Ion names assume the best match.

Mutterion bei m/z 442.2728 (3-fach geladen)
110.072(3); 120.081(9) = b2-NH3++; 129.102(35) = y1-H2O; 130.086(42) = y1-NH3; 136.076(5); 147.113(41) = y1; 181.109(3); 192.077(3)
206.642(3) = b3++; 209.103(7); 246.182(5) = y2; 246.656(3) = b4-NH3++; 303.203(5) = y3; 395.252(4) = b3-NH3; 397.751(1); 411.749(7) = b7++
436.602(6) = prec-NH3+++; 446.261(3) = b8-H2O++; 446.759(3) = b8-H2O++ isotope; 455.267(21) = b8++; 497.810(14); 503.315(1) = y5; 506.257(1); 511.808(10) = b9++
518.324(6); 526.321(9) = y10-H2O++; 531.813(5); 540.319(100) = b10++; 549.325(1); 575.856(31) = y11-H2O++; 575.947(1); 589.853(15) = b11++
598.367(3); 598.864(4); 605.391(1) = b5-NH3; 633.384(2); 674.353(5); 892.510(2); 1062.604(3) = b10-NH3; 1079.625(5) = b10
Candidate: RVRPLAESIGVK
Reliability: very high
Chemical formula: C58H105N19O16
Monoisotopic mass: 1323.7987 Da
Precursor error: -1.6 ppm
Matched intensity: 84%
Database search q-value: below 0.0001
From protein: Enoyl-[acyl-carrier-protein] reductase [NADH] (fabI, A0A0H3CEH0)
Species: Caulobacter vibrioides
Measured neutral mass: 1323.797 Da
Order not fixed by the main ion series: R1-R3, P4-E7

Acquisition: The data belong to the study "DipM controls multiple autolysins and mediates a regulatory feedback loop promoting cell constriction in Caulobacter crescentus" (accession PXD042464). Biological source: Caulobacter vibrioides. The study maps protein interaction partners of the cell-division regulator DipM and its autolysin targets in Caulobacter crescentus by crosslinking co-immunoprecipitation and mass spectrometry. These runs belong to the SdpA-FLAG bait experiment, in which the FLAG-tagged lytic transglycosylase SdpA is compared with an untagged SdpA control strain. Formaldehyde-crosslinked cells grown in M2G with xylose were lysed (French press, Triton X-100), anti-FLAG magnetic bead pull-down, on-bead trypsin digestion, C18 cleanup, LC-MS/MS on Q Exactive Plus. Sample details: strain: NA1000 derivative; material: cells; extract: anti-FLAG co-immunoprecipitation after formaldehyde crosslinking. Digest: trypsin. MS instrument: Q Exactive Plus | fragmentation: HCD.